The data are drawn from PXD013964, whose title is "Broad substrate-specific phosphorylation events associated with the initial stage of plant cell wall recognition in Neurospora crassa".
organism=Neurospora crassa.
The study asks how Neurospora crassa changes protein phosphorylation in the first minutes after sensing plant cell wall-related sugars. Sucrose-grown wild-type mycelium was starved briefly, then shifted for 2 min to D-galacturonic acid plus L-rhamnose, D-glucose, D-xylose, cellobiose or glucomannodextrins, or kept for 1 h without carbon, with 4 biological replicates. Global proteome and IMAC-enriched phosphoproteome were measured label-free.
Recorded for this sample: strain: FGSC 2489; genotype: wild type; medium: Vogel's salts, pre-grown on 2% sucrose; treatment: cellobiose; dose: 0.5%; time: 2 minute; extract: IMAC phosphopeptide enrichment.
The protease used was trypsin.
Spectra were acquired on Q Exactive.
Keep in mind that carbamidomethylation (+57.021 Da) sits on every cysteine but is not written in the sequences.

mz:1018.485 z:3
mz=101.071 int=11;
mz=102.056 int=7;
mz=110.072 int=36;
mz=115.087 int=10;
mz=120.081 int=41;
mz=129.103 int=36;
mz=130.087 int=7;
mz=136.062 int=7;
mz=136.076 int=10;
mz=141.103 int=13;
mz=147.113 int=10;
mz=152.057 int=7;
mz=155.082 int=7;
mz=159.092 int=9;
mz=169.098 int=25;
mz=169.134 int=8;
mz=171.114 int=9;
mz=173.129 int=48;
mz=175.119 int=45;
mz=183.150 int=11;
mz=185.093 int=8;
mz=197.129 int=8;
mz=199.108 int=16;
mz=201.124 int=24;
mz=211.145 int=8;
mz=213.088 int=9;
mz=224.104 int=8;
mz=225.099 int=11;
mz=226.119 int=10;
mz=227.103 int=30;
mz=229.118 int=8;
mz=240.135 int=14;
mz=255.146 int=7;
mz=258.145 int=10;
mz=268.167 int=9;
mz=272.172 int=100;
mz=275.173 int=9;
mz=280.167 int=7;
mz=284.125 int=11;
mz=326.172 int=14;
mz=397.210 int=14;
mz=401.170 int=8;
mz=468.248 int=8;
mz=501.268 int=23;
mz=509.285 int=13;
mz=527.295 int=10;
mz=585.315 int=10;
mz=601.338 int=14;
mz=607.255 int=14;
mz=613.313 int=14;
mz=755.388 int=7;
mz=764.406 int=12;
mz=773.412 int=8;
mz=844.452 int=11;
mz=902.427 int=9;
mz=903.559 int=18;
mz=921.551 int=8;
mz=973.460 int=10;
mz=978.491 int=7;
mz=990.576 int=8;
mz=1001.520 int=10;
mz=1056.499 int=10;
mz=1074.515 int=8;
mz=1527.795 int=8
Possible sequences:
* LSGAFHSMAATPGSIPTSDHSPAILPGT[+79.9663]PR	85%
* other	15%
PTMs: phosphorylation on T28; Molecular formula: C130H206N37O44PS; Explained intensity: 66%; Organism: Neurospora crassa; Neutral mass: 3052.433 Da; Residues whose order the peaks leave open: L1-S2, A4-H6, S7-A9, P12-S21, P22-L25, P26-T28
Fragment assignments: 110.07 [imm. H], 120.08 [imm. F], 141.10 [int PA-CO], 155.08 [int PG], 169.10 [int PA], 171.11 [int TP-CO], 173.13 [a(2)+], 175.12 [y(1)+], 183.15 [int IP-CO], 185.09 [int SP], 199.11 [int TP], 201.12 [b(2)+], 211.15 [int IP], 225.10 [int HS], 240.14 [b(3)-H2O+], 255.15 [y(2)-NH3+], 258.15 [b(3)+], 268.17 [int LPG], 272.17 [y(2)+], 401.17 [int PTSD], 501.27 [y(9)++], 509.29 [y(5)-H3PO4+], 585.32 [a(6)+], 607.26 [y(5)+], 613.31 [b(6)+], 764.41 [y(15)-H3PO4++], 902.43 [b(9)+], 903.56 [y(9)-H3PO4+], 973.46 [b(10)+], 990.58 [y(10)-H3PO4+], 1001.52 [y(9)+], 1056.50 [b(11)-H2O+], 1074.52 [b(11)+], 1527.80 [y(15)-H3PO4+]